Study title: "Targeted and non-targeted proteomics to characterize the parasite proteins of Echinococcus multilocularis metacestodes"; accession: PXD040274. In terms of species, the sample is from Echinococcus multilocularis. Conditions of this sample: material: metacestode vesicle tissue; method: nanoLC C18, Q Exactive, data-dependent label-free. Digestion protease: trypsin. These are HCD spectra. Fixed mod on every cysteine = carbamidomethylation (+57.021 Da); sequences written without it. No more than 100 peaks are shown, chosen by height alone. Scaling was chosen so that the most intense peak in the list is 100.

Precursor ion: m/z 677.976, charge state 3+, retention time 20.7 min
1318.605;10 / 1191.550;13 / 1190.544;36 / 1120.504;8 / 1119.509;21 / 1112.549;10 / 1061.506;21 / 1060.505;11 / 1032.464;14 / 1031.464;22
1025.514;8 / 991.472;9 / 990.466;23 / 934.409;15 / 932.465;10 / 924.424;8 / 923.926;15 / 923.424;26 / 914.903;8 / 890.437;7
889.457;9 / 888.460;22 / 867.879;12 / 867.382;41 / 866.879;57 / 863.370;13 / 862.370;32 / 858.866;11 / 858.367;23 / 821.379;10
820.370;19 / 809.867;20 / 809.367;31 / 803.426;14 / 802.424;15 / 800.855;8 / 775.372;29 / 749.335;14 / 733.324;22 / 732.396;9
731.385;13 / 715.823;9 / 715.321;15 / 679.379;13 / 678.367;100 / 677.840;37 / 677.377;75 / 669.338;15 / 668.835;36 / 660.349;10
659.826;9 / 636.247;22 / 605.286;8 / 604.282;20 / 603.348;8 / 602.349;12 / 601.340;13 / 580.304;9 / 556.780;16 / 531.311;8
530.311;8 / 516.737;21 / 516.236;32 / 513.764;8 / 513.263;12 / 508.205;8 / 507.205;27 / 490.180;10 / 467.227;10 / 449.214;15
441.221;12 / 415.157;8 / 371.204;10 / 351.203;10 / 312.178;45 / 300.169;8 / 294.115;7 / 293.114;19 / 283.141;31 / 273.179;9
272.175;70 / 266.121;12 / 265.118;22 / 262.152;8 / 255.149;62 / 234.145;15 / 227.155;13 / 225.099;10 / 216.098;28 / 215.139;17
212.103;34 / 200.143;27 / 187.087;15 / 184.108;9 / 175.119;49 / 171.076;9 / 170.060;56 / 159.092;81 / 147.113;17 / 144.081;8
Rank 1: WLDGNQQAEKEEYEHR
Match probability: 99%
Monoisotopic mass: 2030.9082 Da
Matched intensity: 38%
Backbone bonds with an ion: 13 of 15
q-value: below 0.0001
Measured neutral mass: 2030.906 Da
Fragment matches: 159.092 immonium W, 272.175 a2+, 866.879 y14++, 175.119 y1+, 312.178 y2+, 867.382 y14++ isotope, 1190.544 y9+, 862.370 y6+, 809.367 y13++, 923.424 y15++, 990.466 y7+, 858.367 y14-NH3++, 733.324 y5+, 1119.509 y8+, 809.867 y13++ isotope, 604.282 y4+, 923.926 y15++ isotope, 715.321 y5-H2O+, 1191.550 y9+ isotope, 863.370 y6+ isotope, 867.879 y14++ 2nd isotope, 441.221 y3+, 858.866 y14-NH3++ isotope, 1318.605 y10+, 991.472 y7+ isotope, 273.179 a2+ isotope, 605.286 y4+ isotope, 300.169 b2+, 914.903 y15-NH3++, 924.424 y15++ 2nd isotope, 1120.504 y8+ isotope, 800.855 y13-NH3++, 415.157 internal DGNQ